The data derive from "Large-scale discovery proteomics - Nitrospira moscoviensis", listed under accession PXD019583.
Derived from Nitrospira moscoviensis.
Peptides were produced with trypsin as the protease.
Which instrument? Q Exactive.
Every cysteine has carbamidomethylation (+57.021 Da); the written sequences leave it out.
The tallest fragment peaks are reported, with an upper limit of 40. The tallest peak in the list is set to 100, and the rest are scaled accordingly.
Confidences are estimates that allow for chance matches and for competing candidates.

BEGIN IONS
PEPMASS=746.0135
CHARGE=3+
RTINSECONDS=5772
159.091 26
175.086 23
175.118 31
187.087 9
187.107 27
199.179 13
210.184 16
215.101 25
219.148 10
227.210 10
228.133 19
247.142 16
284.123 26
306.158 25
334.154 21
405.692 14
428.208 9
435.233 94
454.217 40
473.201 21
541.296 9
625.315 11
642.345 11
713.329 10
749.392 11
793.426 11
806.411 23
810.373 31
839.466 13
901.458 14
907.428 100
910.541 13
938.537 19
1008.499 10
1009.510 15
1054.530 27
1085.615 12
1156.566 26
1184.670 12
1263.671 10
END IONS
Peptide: DVVNLTPADMCLPPYDPYR
Estimated probability: 99%
Modified residues: only the fixed ones | Elemental formula: C99H150N24O31S2 | Explained intensity: 55% | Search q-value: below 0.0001 | Organism: Nitrospira moscoviensis | Neutral mass: 2235.019 Da | Order not fixed by the main ion series: D1-V2, V3-N4, P7-L12, Y15-D16, P17-Y18
Ion assignments: 175.118: y1; 187.107: a2; 215.101: b2; 228.133: int NL; 284.123: int PAD; 405.692: y6^2; 428.208: b4; 435.233: y3; 454.217: y7^2; 473.201: int PPYD; 541.296: b5; 625.315: b6-17; 642.345: b6; 713.329: y5; 810.373: y6; 907.428: y7
Another precursor seems to contribute: SRLPLSGQVFVFTGGLEAFGR (3+), giving 749.392: y7; 806.411: y8; 839.466: b8; 938.537: b9; 1054.530: y10; 1184.670: b11